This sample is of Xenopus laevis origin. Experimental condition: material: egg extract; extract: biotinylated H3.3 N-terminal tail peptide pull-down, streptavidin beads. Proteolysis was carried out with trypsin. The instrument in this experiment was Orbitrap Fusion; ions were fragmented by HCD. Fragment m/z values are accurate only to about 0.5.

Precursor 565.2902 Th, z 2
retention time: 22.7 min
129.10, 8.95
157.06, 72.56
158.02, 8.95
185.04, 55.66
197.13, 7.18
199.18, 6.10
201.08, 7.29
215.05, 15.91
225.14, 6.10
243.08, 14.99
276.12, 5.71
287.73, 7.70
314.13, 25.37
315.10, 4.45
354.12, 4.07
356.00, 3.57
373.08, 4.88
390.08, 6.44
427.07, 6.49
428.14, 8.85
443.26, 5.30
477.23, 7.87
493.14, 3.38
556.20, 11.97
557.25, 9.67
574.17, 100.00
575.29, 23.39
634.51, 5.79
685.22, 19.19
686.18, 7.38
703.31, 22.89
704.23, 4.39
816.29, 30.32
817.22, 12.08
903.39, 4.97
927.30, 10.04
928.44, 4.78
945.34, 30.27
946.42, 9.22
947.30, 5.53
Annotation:
- y(2)+, 276.12
- y(3)+, 390.08
- y(4)+, 477.23
- y(5)+, 574.17
- y(5)++, 287.73
- y(6)+, 703.31
- y(7)+, 816.29
- y(8)+, 945.34
- b(2)+, 185.04
- b(3)+, 314.13
- b(4)+, 427.07
- y(1)-H2O+, 129.10
- y(3)-NH3+, 373.08
- y(6)-H2O+, 685.22
- y(8)-H2O+, 927.30
- a(2)+, 157.06
- y(5)+ iso1, 575.29
- y(6)+ iso1, 704.23
- y(7)+ iso1, 817.22
- y(8)-H2O+ iso1, 928.44
- y(8)+ iso1, 946.42
Best match: ALELEPSNEK, probability 0.99
Modifications: none
Theoretical neutral mass: 1128.5663 Da
Precursor mass error: -0.4 ppm
Backbone bonds with an ion: 7 of 9
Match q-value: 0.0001
Measured neutral mass: 1128.566 Da
Order not shown by the fragments: A1-L2, E9-K10